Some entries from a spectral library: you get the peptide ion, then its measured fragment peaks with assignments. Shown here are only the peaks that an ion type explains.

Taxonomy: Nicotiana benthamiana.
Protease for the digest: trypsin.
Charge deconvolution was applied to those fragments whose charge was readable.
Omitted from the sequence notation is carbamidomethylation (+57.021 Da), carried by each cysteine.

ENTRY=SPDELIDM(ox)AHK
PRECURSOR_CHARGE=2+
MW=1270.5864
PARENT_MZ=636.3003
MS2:
(110.072, 40) Imm-H
(129.102, 86) y1-H2O+
(130.086, 31) y1-NH3+
(147.113, 69) y1+
(157.097, 93) a2+
(185.092, 69) b2+
(213.087, 42) int(PD)
(282.108, 29) b3-H2O+
(284.172, 23) y2+
(300.119, 70) b3+
(342.130, 37) int(PDE)
(429.162, 76) b4+
(502.247, 30) y4+
(514.251, 29) a5+
(542.247, 64) b5+
(553.274, 32) y5-CH4SO+
(617.272, 75) y5+
(666.357, 46) y6-CH4SO+
(730.356, 100) y6+
(779.442, 34) y7-CH4SO+
(843.440, 72) y7+
(972.483, 39) y8+
(1023.511, 34) y9-CH4SO+
(1087.510, 52) y9+
(1120.561, 30) y10-CH4SO+
(1184.563, 55) y10+
(1271.587, 83) precursor+
//
Probability: 0.99